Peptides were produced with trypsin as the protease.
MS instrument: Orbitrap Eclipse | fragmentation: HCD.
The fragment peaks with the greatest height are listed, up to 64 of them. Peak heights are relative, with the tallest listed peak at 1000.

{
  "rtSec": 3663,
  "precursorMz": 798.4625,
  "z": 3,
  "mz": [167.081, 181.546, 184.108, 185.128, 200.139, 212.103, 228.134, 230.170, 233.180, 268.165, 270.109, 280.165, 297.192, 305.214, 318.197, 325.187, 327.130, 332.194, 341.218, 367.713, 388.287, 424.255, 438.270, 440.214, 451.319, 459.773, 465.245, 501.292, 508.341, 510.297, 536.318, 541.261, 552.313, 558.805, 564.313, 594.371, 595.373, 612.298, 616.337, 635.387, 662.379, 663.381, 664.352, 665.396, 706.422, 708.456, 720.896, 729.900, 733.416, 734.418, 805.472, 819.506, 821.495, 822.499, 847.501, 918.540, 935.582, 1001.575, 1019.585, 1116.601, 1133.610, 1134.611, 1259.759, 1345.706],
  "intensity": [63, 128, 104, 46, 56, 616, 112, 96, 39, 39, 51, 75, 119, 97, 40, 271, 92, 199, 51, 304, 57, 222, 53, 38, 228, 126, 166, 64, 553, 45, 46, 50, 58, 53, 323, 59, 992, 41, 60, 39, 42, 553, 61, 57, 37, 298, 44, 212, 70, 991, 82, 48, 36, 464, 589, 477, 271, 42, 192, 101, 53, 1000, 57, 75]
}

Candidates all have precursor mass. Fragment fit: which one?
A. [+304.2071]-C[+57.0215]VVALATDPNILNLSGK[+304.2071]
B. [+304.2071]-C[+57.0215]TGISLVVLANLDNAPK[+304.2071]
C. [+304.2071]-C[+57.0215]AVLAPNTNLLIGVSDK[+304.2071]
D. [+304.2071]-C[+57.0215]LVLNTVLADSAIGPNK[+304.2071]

A = [+304.2071]-C[+57.0215]VVALATDPNILNLSGK[+304.2071].

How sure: 0.99
Peaks accounted for:
451.319 y1+ +K[+304.2071]
508.341 y2+ +G
595.373 y3+ +S
708.456 y4+ +L
822.499 y5+ +N
935.582 y6+ +L
1259.759 y9+ +PNI
465.245 b1+ +[+304.2071]-C[+57.0215]
564.313 b2+ +V
663.381 b3+ +V
734.418 b4+ +A
847.501 b5+ +L
918.540 b6+ +A
1019.585 b7+ +T
1134.611 b8+ +D
1345.706 b10+ +PN
805.472 y5-NH3+
1001.575 b7-H2O+
1116.601 b8-H2O+
536.318 a2+
635.387 a3+
706.422 a4+
819.506 a5+
184.108 PN-CO internal
185.128 AL internal
200.139 NI-CO internal
212.103 PN internal
228.134 NI internal
325.187 PNI internal
327.130 DPN internal
341.218 NIL internal
438.270 PNIL internal
440.214 DPNI internal
552.313 PNILN internal
665.396 PNILNL internal
305.214 tag ion